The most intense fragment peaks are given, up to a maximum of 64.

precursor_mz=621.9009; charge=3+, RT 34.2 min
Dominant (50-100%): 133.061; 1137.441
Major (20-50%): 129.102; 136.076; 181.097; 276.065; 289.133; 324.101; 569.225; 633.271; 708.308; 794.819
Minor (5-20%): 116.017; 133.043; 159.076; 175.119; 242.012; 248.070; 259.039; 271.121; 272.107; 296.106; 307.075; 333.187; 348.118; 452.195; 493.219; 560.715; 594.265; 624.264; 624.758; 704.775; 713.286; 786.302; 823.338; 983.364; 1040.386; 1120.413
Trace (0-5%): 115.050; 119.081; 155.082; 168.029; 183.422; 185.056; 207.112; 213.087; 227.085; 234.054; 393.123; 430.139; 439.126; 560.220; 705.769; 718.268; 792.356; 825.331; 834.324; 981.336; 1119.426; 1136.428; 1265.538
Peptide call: DC[Carbamidomethyl]YC[Carbamidomethyl]KPGC[Carbamidomethyl]DNTC[Carbamidomethyl]GTR
Assignment confidence: 99%
Other possibilities: none
PTMs: carbamidomethylation on C2, carbamidomethylation on C4, carbamidomethylation on C8 and carbamidomethylation on C12 | Molecular formula: C70H110N24O28S4 | Theoretical neutral mass: 1862.6804 Da | Precursor mass error: +0.2 ppm | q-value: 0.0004 | Stretches of unproven order: D1-C2, G13-T14
Peak annotations: 175.119 [y(1)], 333.187 [y(3)], 493.219 [y(4)], 594.265 [y(5)], 708.308 [y(6)], 823.338 [y(7)], 983.364 [y(8)], 1040.386 [y(9)], 1137.441 [y(10)], 569.225 [y(10)++], 1265.538 [y(11)], 633.271 [y(11)++], 713.286 [y(12)++], 794.819 [y(13)++], 276.065 [b(2)], 439.126 [b(3)], 1119.426 [y(10)-H2O], 1120.413 [y(10)-NH3], 560.220 [y(10)-H2O++], 560.715 [y(10)-NH3++], 624.264 [y(11)-H2O++], 624.758 [y(11)-NH3++], 704.775 [y(12)-NH3++], 786.302 [y(13)-NH3++], 248.070 [a(2)], 155.082 [internal-PG], 159.076 [internal-GT], 289.133 [internal-C[Carbamidomethyl]K], 296.106 [internal-C[Carbamidomethyl]Y-CO], 324.101 [internal-C[Carbamidomethyl]Y], 430.139 [internal-PGC[Carbamidomethyl]D], 452.195 [internal-YC[Carbamidomethyl]K], 133.043 [imm. C(cam)], 136.076 [imm. Y]

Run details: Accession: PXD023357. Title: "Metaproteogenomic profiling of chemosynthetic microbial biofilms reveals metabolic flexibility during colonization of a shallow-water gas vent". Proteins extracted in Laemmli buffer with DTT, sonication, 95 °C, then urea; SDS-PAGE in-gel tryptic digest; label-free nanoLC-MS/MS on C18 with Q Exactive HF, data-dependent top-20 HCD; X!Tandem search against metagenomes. Sample details: organism: microbial mat metagenome (Epsilon- and Gammaproteobacteria); material: filamentous microbial biofilm; setting: shallow-water marine gas vent, about 3 m depth; extract: total protein, Laemmli buffer and urea, in-gel trypsin digest; method: label-free nanoLC-MS/MS, C18, Q Exactive HF, data-dependent acquisition. The peptides come from proteins digested with trypsin.